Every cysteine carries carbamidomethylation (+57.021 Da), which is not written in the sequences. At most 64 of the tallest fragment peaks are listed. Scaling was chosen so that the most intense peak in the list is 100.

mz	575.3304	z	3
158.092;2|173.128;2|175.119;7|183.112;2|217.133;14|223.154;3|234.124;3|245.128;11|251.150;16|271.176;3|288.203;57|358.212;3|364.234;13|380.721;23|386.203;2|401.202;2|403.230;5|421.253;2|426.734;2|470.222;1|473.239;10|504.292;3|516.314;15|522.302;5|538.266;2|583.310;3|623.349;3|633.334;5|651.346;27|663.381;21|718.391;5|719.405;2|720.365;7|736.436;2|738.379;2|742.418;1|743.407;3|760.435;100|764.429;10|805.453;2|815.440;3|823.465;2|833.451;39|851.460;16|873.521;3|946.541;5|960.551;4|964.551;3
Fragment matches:
175.12 y1 +R
288.20 y2 +L
403.23 y3 +D
516.31 y4 +L
663.38 y5 +F
760.44 y6 +P
380.72 y6^2
873.52 y7 +I
960.55 y8 +S
251.15 b2 +LH
364.23 b3 +L
421.25 b4 +G
522.30 b5 +T
651.35 b6 +E
764.43 b7 +I
851.46 b8 +S
964.55 b9 +I
158.09 y1-NH3
271.18 y2-NH3
386.20 y3-NH3
742.42 y6-H2O
743.41 y6-NH3
504.29 b5-H2O
633.33 b6-H2O
833.45 b8-H2O
946.54 b9-H2O
223.15 a2
623.35 a6
736.44 a7
823.47 a8
217.13 int(PF-CO)
245.13 int(PF)
358.21 int(IPF)
401.20 int(LGTE)
473.24 int(PFLD)
Best match: LHLGTEISIPFLDLR (70%); LHLGTEISIPFLDIR (25%)
The sequence fits with Ile and with Leu.

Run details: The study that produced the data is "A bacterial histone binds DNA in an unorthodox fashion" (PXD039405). Sample conditions: organism: Bdellovibrio bacteriovorus; material: cells; extract: whole cell extract; method: Q Exactive, HCD, 120 min gradient. Proteins were proteolysed with trypsin. Peptide fragmentation: HCD.